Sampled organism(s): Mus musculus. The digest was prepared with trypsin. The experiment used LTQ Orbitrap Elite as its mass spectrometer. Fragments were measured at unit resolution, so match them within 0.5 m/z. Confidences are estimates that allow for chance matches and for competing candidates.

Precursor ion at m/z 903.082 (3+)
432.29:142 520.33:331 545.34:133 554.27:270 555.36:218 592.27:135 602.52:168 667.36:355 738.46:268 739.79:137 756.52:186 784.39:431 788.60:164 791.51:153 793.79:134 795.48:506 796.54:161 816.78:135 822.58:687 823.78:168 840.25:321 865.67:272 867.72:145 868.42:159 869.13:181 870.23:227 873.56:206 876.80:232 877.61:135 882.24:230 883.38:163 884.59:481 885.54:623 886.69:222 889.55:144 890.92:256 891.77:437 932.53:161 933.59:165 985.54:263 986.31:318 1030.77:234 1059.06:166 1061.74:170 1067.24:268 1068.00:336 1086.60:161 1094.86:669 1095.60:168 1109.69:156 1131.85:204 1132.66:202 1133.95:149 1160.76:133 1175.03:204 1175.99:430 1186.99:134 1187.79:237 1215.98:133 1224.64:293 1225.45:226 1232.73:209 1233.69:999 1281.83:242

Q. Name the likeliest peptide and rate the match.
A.
#1 NEDSEYYKAFQEAAEHFQPYIK	0.99

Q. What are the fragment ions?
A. 520.33 y4 | 602.52 y10^2+ | 738.46 b6 | 788.60 b13^2+ | 795.48 y6 | 796.54 y6 isotope | 840.25 y14^2+ | 932.53 y7 | 985.54 y16^2+ | 1030.77 b17^2+ | 1061.74 y8 | 1067.24 y17^2+ | 1094.86 b18^2+ | 1131.85 y18^2+ | 1175.03 y19^2+ | 1224.64 b20^2+ | 1232.73 y20^2+

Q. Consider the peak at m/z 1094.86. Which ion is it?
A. That's b18^2+ at m/z 1094.86, in other words the first 18 residues (NEDSEYYKAFQEAAEHFQ), charge 2+.